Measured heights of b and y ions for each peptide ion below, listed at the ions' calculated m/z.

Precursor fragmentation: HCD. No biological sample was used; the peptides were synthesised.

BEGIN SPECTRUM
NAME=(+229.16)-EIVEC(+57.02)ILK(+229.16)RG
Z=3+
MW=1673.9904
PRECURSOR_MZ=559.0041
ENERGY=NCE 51
Ion m/z, Intensity [%], Annotation
1203.708, 3.0, y_8
1104.640, 4.0, y_7
1086.607, 2.0, b_7
975.597, 5.0, y_6
973.523, 2.0, b_6
860.439, 13.0, b_5
815.566, 1.0, y_5
702.482, 3.0, y_4
700.408, 43.0, b_4
658.900, 2.0, y_9++
602.358, 3.0, y_8++
589.398, 3.0, y_3
571.365, 55.0, b_3
488.302, 2.0, y_6++
472.297, 90.0, b_2
359.213, 100.0, b_1
351.745, 2.0, y_4++
232.140, 10.0, y_2
END SPECTRUM

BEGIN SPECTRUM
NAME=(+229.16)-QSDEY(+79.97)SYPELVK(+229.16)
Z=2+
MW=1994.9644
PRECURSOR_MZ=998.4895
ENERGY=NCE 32
Ion m/z, Intensity [%], Annotation
1638.750, 12.0, y_11
1620.703, 18.0, b_11
1521.635, 10.0, b_10
1436.691, 8.0, y_9
1408.551, 13.0, b_9
1307.649, 5.0, y_8
1182.455, 32.0, b_7
1064.619, 6.0, y_7
1019.392, 15.0, b_6
977.587, 13.0, y_6
932.360, 8.0, b_5
814.524, 75.0, y_5
689.330, 17.0, b_4
588.428, 29.0, y_3
560.288, 51.0, b_3
475.344, 31.0, y_2
445.261, 12.0, b_2
376.276, 100.0, y_1
358.229, 35.0, b_1
END SPECTRUM

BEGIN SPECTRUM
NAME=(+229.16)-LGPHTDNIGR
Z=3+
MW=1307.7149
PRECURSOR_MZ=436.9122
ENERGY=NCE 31
Ion m/z, Intensity [%], Annotation
812.401, 8.0, y_7
675.342, 62.0, y_6
634.387, 6.0, b_4
574.294, 33.0, y_5
567.809, 4.0, b_9++
497.328, 32.0, b_3
483.741, 4.0, y_9++
482.756, 10.0, b_7++
459.267, 34.0, y_4
455.230, 2.0, y_8++
425.735, 13.0, b_6++
406.704, 4.0, y_7++
400.276, 100.0, b_2
368.221, 13.0, b_5++
345.224, 15.0, y_3
343.254, 5.0, b_1
317.697, 27.0, b_4++
232.140, 6.0, y_2
175.119, 7.0, y_1
END SPECTRUM

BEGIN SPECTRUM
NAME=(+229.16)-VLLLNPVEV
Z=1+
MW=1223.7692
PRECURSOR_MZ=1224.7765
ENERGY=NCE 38
Ion m/z, Intensity [%], Annotation
978.655, 2.0, b_7
879.586, 2.0, b_6
782.534, 29.0, b_5
668.491, 39.0, b_4
555.407, 97.0, b_3
443.250, 3.0, y_4
442.323, 100.0, b_2
329.239, 62.0, b_1
247.129, 1.0, y_2
END SPECTRUM

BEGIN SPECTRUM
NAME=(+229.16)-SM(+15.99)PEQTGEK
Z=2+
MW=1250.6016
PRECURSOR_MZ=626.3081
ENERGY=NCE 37
Ion m/z, Intensity [%], Annotation
1105.503, 22.0, b_8
919.439, 19.0, b_6
818.392, 33.0, b_5
788.378, 21.0, y_7
690.333, 35.0, b_4
562.283, 16.0, y_5
464.238, 78.0, b_2
434.225, 68.0, y_4
333.177, 84.0, y_3
317.202, 10.0, b_1
276.155, 21.0, y_2
147.113, 100.0, y_1
END SPECTRUM

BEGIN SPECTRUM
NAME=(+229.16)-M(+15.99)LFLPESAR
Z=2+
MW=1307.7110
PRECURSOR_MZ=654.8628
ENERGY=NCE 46
Ion m/z, Intensity [%], Annotation
932.520, 18.0, y_8
819.436, 17.0, y_7
750.442, 4.0, b_4
672.367, 14.0, y_6
637.358, 12.0, b_3
559.283, 42.0, y_5
490.290, 16.0, b_2
462.231, 3.0, y_4
377.206, 17.0, b_1
333.188, 57.0, y_3
280.145, 1.0, y_5++
246.156, 16.0, y_2
175.119, 100.0, y_1
END SPECTRUM

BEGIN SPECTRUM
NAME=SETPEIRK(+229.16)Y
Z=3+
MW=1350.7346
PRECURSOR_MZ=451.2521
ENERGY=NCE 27
Ion m/z, Intensity [%], Annotation
632.859, 8.0, y_8++
568.337, 100.0, y_7++
539.339, 1.0, y_2
517.813, 85.0, y_6++
469.287, 5.0, y_5++
404.766, 13.0, y_4++
348.224, 1.0, y_3++
318.130, 3.0, b_3
217.082, 24.0, b_2
182.081, 3.0, y_1
END SPECTRUM

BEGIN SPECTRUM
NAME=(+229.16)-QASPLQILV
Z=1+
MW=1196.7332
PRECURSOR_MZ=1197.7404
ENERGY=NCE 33
Ion m/z, Intensity [%], Annotation
1080.661, 31.0, b_8
967.577, 57.0, b_7
854.493, 100.0, b_6
769.482, 2.0, y_7
726.435, 37.0, b_5
682.450, 7.0, y_6
613.351, 3.0, b_4
516.298, 94.0, b_3
472.313, 2.0, y_4
429.266, 41.0, b_2
358.229, 34.0, b_1
END SPECTRUM

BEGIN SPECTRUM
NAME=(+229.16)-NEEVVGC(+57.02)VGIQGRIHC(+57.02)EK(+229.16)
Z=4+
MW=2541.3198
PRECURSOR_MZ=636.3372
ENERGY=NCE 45
Ion m/z, Intensity [%], Annotation
1173.577, 2.0, b_9
1017.487, 4.0, b_7
915.492, 5.0, y_5
871.953, 5.0, y_13++
857.457, 12.0, b_6
843.443, 2.0, y_12++
802.408, 10.0, y_4
800.435, 13.0, b_5
763.427, 6.0, y_11++
713.893, 16.0, y_10++
701.367, 58.0, b_4
685.382, 5.0, y_9++
665.349, 15.0, y_3
628.840, 7.0, y_8++
602.298, 100.0, b_3
564.811, 6.0, y_7++
505.318, 8.0, y_2
473.256, 31.0, b_2
401.708, 3.0, y_4++
376.276, 38.0, y_1
344.213, 10.0, b_1
END SPECTRUM

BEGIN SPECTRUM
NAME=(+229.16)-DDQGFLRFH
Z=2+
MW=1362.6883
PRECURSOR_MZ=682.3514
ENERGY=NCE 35
Ion m/z, Intensity [%], Annotation
1019.506, 5.0, y_8
905.457, 11.0, b_6
904.479, 10.0, y_7
792.373, 19.0, b_5
776.420, 2.0, y_6
645.304, 10.0, b_4
604.817, 3.0, b_8++
588.283, 4.0, b_3
531.282, 19.0, b_7++
460.224, 28.0, b_2
459.246, 3.0, y_3
345.197, 27.0, b_1
303.145, 9.0, y_2
156.077, 100.0, y_1
END SPECTRUM

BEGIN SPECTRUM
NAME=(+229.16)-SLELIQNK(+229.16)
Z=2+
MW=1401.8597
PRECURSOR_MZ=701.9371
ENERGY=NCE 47
Ion m/z, Intensity [%], Annotation
913.556, 2.0, b_6
844.545, 1.0, y_5
785.497, 7.0, b_5
731.461, 4.0, y_4
672.413, 32.0, b_4
618.377, 12.0, y_3
559.329, 100.0, b_3
490.319, 14.0, y_2
430.286, 30.0, b_2
376.276, 19.0, y_1
317.202, 58.0, b_1
END SPECTRUM

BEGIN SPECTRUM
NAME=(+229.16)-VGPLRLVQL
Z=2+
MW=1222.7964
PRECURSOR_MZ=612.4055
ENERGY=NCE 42
Ion m/z, Intensity [%], Annotation
964.651, 4.9, b_7
895.572, 74.1, y_8
865.582, 2.5, b_6
838.551, 16.1, y_7
752.498, 3.7, b_5
741.498, 1.2, y_6
628.414, 7.4, y_5
596.397, 30.9, b_4
546.858, 24.7, b_8++
482.829, 30.9, b_7++
433.295, 19.8, b_6++
386.260, 100.0, b_2
376.753, 91.4, b_5++
359.229, 2.5, y_3
329.239, 74.1, b_1
260.160, 14.8, y_2
132.102, 9.9, y_1
END SPECTRUM

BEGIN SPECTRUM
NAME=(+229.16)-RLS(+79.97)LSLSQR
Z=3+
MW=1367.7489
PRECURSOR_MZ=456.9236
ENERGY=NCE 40
Ion m/z, Intensity [%], Annotation
703.410, 29.0, y_6
590.326, 73.0, y_5
503.294, 63.0, y_4
499.355, 8.0, b_2
390.210, 100.0, y_3
386.271, 11.0, b_1
303.178, 15.0, y_2
250.181, 7.0, b_2++
193.639, 89.0, b_1++
175.119, 90.0, y_1
END SPECTRUM